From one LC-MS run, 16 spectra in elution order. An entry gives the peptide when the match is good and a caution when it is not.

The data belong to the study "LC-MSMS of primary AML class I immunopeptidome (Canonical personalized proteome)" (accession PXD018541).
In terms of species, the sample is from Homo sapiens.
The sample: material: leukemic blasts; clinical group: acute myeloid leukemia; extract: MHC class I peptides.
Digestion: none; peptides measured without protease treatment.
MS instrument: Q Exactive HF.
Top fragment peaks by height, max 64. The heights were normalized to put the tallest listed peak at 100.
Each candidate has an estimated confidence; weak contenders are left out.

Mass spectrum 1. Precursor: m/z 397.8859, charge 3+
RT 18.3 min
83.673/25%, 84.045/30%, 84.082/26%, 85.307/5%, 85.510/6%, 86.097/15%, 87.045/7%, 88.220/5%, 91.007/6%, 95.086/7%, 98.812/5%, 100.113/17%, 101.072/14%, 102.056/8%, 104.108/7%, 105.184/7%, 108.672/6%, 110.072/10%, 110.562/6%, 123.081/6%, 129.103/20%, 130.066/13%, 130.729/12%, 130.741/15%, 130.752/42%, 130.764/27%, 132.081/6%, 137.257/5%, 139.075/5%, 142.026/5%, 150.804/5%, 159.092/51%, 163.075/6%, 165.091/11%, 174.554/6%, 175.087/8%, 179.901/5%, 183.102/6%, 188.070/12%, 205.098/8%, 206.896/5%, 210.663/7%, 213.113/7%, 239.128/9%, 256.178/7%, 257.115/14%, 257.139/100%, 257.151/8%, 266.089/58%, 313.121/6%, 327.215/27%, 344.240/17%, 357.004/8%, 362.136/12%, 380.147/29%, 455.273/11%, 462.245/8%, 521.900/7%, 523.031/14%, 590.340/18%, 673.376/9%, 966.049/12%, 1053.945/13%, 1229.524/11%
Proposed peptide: RVAQM[Oxidation]KRTW, probable
Formula: C51H86N18O13S; Monoisotopic mass: 1190.6342 Da; Explained intensity: 23%; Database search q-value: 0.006; Observed mass: 1190.636 Da
Peak identities:
159.092,imm(W)
84.045,imm(Q-NH3)
327.215,b3
84.082,imm(K-NH3)
590.340,y4
101.072,imm(Q)
455.273,b4
673.376,y5-CH4SO
205.098,y1
462.245,y3
256.178,b2

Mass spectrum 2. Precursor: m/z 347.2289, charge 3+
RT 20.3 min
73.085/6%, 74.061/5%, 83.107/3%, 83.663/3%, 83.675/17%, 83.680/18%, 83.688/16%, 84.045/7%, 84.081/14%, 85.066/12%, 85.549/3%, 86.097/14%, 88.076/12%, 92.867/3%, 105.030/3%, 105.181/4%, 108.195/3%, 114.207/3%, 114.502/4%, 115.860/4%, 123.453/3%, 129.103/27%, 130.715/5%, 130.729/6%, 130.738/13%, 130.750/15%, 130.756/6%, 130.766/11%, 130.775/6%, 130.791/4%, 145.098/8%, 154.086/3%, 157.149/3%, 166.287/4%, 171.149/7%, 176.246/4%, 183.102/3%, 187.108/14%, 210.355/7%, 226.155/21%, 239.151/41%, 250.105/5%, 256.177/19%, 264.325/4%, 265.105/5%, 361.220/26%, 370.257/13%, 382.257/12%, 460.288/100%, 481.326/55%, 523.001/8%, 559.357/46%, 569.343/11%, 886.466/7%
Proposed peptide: VRPKVVRSV, confident
Formula: C46H86N16O11; Monoisotopic mass: 1038.6662 Da; Explained intensity: 51%; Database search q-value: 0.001; Observed mass: 1038.665 Da
Peak identities:
460.288,y4
481.326,b4
559.357,y5
239.151,b2-NH3
361.220,y3
226.155,internal-PK
256.177,b2
187.108,y2-H2O
84.081,imm(K-NH3)
382.257,internal-RPK

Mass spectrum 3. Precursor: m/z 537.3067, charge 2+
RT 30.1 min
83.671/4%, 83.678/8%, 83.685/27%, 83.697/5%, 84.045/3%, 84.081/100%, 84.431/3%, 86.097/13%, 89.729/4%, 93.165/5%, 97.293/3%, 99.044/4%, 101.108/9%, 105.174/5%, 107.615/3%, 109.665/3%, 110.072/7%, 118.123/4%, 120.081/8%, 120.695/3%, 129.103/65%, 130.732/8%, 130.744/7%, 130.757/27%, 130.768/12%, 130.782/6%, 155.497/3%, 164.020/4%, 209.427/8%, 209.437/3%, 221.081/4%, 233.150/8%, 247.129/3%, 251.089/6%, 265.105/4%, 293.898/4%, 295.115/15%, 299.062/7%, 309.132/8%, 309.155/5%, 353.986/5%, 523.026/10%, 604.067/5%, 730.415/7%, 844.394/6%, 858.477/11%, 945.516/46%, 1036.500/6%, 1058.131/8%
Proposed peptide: KSQQNRVTL, probable
Formula: C44H80N16O15; Monoisotopic mass: 1072.5989 Da; Explained intensity: 37%; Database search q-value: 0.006; Observed mass: 1072.599 Da
Peak identities:
84.081,imm(K-NH3)
945.516,y8
86.097,imm(L/I)
858.477,y7
101.108,a1
233.150,y2
730.415,y6
84.045,imm(Q-NH3)

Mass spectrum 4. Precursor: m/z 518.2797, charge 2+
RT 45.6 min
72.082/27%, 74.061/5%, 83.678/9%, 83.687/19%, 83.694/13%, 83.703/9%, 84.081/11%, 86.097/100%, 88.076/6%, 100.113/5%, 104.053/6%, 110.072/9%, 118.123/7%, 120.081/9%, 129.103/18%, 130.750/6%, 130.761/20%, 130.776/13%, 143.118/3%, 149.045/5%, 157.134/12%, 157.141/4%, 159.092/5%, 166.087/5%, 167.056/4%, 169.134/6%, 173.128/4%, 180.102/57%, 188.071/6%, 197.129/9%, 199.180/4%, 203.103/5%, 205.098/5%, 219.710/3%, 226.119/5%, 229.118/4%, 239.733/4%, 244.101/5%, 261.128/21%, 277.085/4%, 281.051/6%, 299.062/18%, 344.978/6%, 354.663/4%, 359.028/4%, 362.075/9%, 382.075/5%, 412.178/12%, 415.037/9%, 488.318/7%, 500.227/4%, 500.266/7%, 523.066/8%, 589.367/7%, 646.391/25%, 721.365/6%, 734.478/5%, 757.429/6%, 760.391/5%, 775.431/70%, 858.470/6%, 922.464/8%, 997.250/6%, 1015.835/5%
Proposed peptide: IM[Oxidation]EGTLTRV, confident
Formula: C43H78N12O15S; Monoisotopic mass: 1034.5430 Da; Explained intensity: 41%; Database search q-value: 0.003; Observed mass: 1034.545 Da
Peak identities:
86.097,imm(L/I)
775.431,y7
72.082,imm(V)
646.391,y6
261.128,b2
197.129,b2-CH4SO
922.464,y8
488.318,y4
589.367,y5
104.053,imm(M)
757.429,y7-H2O
858.470,y8-CH4SO
74.061,imm(T)

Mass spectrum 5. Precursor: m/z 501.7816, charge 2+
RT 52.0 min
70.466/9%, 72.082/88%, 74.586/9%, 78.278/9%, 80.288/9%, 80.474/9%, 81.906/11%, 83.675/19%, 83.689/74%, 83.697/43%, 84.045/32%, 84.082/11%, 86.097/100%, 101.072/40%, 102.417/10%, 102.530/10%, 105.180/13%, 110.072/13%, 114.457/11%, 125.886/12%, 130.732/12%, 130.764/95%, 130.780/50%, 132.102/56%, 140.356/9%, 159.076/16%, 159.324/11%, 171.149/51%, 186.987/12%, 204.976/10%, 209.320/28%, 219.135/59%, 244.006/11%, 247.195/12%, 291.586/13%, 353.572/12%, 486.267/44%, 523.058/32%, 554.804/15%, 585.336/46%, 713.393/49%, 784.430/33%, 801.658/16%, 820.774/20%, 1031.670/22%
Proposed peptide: RLSEVQASL, probable
Formula: C42H75N13O15; Monoisotopic mass: 1001.5506 Da; Explained intensity: 43%; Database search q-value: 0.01; Observed mass: 1001.549 Da
Peak identities:
86.097,imm(L/I)
72.082,imm(V)
219.135,y2
132.102,y1
713.393,b6
585.336,b5
486.267,b4
101.072,imm(Q)
784.430,b7
84.045,imm(E-H2O)

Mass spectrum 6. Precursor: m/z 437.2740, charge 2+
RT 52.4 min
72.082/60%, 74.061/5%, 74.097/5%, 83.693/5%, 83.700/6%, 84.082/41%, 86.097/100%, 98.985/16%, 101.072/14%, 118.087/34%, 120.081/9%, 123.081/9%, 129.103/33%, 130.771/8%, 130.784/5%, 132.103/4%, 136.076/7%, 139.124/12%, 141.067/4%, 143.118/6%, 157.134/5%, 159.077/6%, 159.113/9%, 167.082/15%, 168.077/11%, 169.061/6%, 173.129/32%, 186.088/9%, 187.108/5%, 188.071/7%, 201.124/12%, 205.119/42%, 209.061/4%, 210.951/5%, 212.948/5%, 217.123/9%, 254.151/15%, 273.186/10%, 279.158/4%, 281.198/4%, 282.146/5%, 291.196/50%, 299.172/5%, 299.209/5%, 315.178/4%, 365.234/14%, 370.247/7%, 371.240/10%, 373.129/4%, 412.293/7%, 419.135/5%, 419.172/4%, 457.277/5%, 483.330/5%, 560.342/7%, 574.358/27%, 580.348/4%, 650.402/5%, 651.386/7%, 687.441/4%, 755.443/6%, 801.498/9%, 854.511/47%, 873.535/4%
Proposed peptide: AVKALVSSV, likely
Observed mass: 872.533 Da
Peak identities:
86.097,imm(L/I)
72.082,imm(V)
205.119,y2
84.082,imm(K-NH3)
118.087,y1
370.247,b4
412.293,internal-VKAL
143.118,a2
299.209,b3
187.108,y2-H2O
483.330,b5
281.198,b3-H2O

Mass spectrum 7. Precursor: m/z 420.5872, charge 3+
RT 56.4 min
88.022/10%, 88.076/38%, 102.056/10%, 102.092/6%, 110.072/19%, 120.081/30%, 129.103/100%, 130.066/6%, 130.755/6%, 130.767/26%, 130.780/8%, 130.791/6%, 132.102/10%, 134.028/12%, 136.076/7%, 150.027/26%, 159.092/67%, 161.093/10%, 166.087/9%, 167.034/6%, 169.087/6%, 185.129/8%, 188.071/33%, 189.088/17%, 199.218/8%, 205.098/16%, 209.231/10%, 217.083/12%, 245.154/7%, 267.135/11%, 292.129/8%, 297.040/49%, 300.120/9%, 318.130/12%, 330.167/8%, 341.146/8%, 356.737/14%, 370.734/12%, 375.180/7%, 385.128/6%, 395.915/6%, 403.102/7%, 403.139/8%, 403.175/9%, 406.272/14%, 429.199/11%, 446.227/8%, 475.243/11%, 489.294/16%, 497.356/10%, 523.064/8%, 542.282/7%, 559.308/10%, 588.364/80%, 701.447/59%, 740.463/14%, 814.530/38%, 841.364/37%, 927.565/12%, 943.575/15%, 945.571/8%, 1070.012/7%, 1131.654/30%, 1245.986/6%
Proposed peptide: KTSELLVRKW, confident
Formula: C58H98N16O15; Monoisotopic mass: 1258.7398 Da; Explained intensity: 32%; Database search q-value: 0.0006; Observed mass: 1258.740 Da
Peak identities:
588.364,y4
701.447,y5
814.530,y6
1131.654,y9
489.294,y3
205.098,y1
943.575,y7
927.565,b8
318.130,internal-TSE
429.199,b4-NH3
102.056,imm(E)
497.356,internal-LVRK
559.308,b5
300.120,internal-TSE-H2O
330.167,internal-SEL
446.227,b4
542.282,b5-NH3

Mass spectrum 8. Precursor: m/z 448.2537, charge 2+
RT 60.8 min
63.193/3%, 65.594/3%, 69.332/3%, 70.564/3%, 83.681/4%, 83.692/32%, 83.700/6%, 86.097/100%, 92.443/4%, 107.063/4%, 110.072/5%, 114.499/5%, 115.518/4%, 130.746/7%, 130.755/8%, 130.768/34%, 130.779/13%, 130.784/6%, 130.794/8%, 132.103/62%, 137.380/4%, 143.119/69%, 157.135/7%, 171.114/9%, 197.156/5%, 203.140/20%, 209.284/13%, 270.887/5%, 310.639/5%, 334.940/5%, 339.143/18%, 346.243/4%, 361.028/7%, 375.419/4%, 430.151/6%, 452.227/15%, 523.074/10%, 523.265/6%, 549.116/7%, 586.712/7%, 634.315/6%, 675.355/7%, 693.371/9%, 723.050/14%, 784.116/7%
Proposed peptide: LSNHAVAAL, likely
Observed mass: 894.493 Da
Peak identities:
86.097,imm(L/I)
132.103,y1
203.140,y2
339.143,internal-SNH
452.227,b4
693.371,b7
675.355,b7-H2O
523.265,b5
110.072,imm(H)

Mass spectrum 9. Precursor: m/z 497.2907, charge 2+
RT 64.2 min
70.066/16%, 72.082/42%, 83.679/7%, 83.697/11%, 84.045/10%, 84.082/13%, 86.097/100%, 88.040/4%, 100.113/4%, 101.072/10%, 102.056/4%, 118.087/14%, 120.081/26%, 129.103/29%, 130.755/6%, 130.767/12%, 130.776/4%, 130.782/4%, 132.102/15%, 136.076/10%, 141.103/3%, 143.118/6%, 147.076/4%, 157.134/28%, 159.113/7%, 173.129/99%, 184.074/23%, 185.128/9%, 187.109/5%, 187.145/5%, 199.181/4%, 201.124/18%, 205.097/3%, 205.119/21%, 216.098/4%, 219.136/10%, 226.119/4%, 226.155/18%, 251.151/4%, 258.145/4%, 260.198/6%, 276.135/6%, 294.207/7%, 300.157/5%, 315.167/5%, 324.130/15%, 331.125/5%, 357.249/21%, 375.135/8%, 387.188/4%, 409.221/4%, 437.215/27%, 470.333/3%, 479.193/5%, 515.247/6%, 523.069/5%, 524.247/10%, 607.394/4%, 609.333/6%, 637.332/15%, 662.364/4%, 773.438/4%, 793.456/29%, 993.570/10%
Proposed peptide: SLGEHLPKI, confident
Formula: C45H76N12O13; Monoisotopic mass: 992.5655 Da; Explained intensity: 55%; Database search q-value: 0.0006; Observed mass: 992.567 Da
Peak identities:
86.097,imm(L/I)
173.129,a2
793.456,y7
437.215,internal-LGEH
357.249,y3
226.155,internal-PK
201.124,b2
70.066,imm(P)
324.130,internal-GEH
637.332,b6
132.102,y1
84.082,imm(K-NH3)
993.570,p
524.247,b5
84.045,imm(E-H2O)
260.198,y2
609.333,a6
300.157,internal-LGE
387.188,b4
102.056,imm(E)
251.151,internal-HL
607.394,y5
258.145,b3
470.333,y4

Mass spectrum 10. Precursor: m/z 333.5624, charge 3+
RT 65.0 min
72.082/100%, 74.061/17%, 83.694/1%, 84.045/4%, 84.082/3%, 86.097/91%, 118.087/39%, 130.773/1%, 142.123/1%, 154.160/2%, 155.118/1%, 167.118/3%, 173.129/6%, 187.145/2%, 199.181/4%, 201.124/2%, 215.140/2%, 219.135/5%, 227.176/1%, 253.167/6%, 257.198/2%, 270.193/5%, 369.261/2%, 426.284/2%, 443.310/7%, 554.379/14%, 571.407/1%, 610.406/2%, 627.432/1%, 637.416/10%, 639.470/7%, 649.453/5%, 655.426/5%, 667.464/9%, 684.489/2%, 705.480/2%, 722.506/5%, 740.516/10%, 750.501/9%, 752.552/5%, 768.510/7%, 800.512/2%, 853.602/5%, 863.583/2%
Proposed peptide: IRVGKIITV, confident
Formula: C46H87N13O11; Monoisotopic mass: 997.6648 Da; Explained intensity: 77%; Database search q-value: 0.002; Observed mass: 997.665 Da
Peak identities:
72.082,imm(V)
86.097,imm(L/I)
118.087,y1
74.061,imm(T)
554.379,b5
667.464,b6
639.470,a6
253.167,b2-NH3
219.135,y2
649.453,b6-H2O
270.193,b2
199.181,internal-II-CO
84.082,imm(K-NH3)
863.583,b8-H2O
201.124,y2-H2O
426.284,b4
187.145,internal-IT-CO
215.140,internal-IT
369.261,b3
227.176,internal-II

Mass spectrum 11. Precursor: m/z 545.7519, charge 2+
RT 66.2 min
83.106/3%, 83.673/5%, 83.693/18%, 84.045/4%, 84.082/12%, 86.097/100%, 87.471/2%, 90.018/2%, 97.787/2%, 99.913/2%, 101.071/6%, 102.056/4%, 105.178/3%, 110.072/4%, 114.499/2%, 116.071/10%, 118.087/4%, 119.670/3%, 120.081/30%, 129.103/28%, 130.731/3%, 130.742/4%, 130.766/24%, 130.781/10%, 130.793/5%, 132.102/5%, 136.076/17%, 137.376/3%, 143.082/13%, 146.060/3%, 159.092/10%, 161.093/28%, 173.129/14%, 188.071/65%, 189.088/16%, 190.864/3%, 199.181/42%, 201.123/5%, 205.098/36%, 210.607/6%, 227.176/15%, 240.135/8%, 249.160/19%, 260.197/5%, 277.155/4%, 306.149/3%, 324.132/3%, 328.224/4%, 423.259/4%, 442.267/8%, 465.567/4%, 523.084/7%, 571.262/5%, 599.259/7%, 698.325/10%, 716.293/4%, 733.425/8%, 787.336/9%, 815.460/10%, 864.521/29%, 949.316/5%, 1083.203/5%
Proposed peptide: TSFQDHAVW, likely
Observed mass: 1089.489 Da
Peak identities:
205.098,y1
120.081,imm(F)
161.093,a2
189.088,b2
159.092,imm(W)
787.336,b7
101.071,imm(Q)
84.045,imm(Q-NH3)
716.293,b6
110.072,imm(H)

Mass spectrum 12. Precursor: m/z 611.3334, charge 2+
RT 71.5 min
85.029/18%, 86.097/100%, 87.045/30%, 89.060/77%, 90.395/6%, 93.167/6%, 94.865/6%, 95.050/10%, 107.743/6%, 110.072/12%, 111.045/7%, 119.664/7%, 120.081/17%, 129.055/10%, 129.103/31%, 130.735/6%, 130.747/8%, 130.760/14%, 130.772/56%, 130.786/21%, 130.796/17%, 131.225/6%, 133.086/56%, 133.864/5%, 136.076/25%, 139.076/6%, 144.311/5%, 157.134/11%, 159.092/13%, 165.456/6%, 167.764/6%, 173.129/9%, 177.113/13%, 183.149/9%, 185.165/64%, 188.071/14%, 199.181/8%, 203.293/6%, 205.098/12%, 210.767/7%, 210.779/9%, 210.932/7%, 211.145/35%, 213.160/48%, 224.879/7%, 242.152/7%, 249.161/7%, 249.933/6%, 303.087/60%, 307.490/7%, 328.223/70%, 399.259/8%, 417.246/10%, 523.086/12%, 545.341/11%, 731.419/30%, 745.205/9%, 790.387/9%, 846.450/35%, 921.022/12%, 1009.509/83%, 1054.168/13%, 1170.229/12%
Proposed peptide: VLYDWKERL, confident
Formula: C58H88N14O15; Monoisotopic mass: 1220.6554 Da; Explained intensity: 33%; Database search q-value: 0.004; Observed mass: 1220.652 Da
Peak identities:
86.097,imm(L/I)
1009.509,y7
185.165,a2
213.160,b2
846.450,y6
731.419,y5
136.076,imm(Y)
159.092,imm(W)
545.341,y4
417.246,y3

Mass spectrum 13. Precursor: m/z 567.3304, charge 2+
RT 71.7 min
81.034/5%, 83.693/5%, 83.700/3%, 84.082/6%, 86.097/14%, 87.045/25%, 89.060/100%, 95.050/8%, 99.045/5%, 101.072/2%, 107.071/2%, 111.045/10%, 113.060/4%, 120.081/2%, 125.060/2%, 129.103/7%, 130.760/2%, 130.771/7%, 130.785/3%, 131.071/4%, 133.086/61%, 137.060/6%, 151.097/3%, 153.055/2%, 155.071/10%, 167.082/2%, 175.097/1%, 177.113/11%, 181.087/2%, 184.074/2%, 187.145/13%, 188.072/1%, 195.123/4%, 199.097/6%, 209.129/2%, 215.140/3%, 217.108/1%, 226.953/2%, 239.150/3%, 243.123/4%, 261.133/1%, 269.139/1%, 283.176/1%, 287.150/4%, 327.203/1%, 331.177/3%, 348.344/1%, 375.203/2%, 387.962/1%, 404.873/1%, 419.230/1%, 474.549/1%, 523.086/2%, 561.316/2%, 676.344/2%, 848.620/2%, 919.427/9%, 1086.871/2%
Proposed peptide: no peptide assigned
Observed mass: 1132.646 Da

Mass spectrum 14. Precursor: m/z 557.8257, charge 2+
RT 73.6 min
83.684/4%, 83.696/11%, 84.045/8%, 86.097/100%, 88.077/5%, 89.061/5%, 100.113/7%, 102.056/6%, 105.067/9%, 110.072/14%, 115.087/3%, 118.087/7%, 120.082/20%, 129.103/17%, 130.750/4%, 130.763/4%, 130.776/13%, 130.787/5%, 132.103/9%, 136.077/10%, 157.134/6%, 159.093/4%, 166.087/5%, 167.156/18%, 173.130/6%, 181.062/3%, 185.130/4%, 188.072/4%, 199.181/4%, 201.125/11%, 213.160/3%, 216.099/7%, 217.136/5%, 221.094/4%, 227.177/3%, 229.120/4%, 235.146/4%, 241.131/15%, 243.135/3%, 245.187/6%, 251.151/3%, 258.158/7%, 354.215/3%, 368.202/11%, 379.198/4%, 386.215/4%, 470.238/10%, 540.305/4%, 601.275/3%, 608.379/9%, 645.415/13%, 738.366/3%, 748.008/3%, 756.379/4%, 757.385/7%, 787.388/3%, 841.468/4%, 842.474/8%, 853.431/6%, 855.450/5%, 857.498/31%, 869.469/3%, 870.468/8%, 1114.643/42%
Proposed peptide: TRPDMIRIL, probable
Formula: C48H87N15O13S; Monoisotopic mass: 1113.6328 Da; Explained intensity: 44%; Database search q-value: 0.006; Observed mass: 1113.637 Da
Peak identities:
86.097,imm(L/I)
1114.643,p
857.498,y7
241.131,b2-NH3
645.415,y5
470.238,b4
132.103,y1
870.468,b7
842.474,a7
258.158,b2
245.187,y2
601.275,b5
227.177,y2-H2O

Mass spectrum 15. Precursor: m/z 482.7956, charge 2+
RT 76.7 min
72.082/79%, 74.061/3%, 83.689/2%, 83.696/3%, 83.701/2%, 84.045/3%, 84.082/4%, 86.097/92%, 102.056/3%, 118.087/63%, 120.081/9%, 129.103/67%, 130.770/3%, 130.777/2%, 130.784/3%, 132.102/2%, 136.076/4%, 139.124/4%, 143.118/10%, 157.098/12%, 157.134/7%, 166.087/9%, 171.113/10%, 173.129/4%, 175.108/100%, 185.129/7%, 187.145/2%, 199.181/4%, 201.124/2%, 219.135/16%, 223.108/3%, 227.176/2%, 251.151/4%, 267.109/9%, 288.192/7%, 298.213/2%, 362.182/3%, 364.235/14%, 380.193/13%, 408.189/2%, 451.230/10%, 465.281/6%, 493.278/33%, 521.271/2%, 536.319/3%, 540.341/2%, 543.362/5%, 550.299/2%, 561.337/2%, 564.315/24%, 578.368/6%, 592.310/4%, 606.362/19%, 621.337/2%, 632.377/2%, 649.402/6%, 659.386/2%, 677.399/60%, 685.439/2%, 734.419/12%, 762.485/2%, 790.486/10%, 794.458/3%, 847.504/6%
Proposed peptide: ILHEIALGV, confident
Formula: C45H77N11O12; Monoisotopic mass: 963.5753 Da; Explained intensity: 74%; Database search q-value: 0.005; Observed mass: 963.577 Da
Peak identities:
175.108,y2
86.097,imm(L/I)
72.082,imm(V)
118.087,y1
677.399,b6
493.278,b4
606.362,b5
364.235,b3
380.193,internal-LHE
157.098,y2-H2O
171.113,internal-LG
790.486,b7
451.230,internal-HEIA
143.118,internal-LG-CO
267.109,internal-HE
157.134,internal-IA-CO
288.192,y3
185.129,internal-IA
578.368,a5
649.402,a6
847.504,b8
465.281,a4
251.151,internal-LH
199.181,a2
102.056,imm(E)
84.045,imm(E-H2O)
362.182,internal-LHE-H2O
762.485,a7
659.386,b6-H2O
298.213,internal-IAL
227.176,b2

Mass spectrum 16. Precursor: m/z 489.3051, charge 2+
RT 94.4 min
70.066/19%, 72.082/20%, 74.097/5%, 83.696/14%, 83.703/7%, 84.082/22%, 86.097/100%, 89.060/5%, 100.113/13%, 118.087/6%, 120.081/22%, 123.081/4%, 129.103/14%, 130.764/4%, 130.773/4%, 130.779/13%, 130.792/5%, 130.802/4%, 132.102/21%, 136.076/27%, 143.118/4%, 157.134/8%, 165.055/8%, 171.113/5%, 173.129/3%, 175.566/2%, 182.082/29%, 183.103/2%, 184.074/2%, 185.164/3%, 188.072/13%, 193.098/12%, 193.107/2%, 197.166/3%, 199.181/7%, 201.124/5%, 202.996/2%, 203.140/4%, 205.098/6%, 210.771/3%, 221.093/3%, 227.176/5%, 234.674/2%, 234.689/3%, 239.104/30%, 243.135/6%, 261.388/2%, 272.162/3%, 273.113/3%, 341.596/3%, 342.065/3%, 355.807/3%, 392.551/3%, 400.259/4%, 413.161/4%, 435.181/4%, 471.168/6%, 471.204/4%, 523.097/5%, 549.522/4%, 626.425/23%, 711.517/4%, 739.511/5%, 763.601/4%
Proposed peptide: KSLALLLGY, likely
Observed mass: 976.596 Da
Peak identities:
86.097,imm(L/I)
239.104,y2
182.082,y1
136.076,imm(Y)
626.425,b6
84.082,imm(K-NH3)
739.511,b7
711.517,a7
400.259,b4
272.162,internal-SLA
221.093,y2-H2O